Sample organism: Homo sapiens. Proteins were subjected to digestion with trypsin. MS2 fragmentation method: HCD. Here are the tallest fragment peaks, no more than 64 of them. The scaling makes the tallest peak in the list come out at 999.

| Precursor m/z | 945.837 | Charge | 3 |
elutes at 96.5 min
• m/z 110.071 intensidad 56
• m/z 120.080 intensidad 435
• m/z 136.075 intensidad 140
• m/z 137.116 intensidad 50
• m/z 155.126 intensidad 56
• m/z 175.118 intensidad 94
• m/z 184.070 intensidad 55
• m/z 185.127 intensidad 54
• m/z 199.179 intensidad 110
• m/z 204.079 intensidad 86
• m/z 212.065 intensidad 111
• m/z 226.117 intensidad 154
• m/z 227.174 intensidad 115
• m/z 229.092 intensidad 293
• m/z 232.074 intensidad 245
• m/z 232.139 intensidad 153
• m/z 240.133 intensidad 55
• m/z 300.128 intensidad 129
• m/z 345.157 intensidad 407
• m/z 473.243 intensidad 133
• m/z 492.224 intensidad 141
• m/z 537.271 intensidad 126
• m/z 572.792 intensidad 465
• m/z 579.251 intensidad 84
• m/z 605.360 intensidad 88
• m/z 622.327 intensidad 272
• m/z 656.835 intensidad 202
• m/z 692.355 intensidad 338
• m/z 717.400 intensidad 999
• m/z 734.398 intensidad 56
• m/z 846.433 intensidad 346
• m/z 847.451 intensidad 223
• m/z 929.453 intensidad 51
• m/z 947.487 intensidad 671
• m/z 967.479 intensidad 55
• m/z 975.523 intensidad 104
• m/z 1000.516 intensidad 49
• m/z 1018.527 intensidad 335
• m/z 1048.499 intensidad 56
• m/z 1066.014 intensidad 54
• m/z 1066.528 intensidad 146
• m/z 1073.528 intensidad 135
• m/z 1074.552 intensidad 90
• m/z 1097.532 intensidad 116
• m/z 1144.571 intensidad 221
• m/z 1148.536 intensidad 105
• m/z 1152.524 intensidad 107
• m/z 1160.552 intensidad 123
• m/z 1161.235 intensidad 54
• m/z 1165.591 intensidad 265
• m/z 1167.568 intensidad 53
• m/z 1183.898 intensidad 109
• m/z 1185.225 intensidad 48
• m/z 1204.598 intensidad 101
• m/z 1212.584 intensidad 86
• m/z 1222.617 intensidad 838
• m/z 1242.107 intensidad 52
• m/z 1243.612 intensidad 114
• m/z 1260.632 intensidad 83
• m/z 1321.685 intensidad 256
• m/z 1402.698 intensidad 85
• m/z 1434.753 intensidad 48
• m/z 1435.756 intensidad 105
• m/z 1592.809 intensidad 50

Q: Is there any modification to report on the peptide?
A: Reportable modification: yes; carbamidomethylation on C1.

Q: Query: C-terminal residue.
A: It is arginine (R).

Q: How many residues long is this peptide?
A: 27 residues long.

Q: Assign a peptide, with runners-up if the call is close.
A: C[+57.0215]ALFSGPLVQAVSALVGFATEPQFLGR (prob. 0.90)

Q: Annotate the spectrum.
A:
ion	m/z
y_6	717.400
y_11	1222.617
y_8	947.487
imm(F)	120.080
b_3	345.157
y_7	846.433
y_9	1018.527
y_10	1165.591
y_12	1321.685
b_2	232.074
b_11	1144.571
internal PQ	226.117
y_2	232.139
b_4	492.224
b_10	1073.528
y_11-H2O	1204.598
y_1	175.118
a_2	204.079
b_5	579.251
internal AL	185.127
y_9-H2O	1000.516
y_13	1434.753

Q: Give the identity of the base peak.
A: m/z 717.400 = y_6; the last 6 residues (PQFLGR), charge 1+.

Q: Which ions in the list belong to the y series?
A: y1, y2, y6, y7, y8, y9, y10, y11, y12 and y13.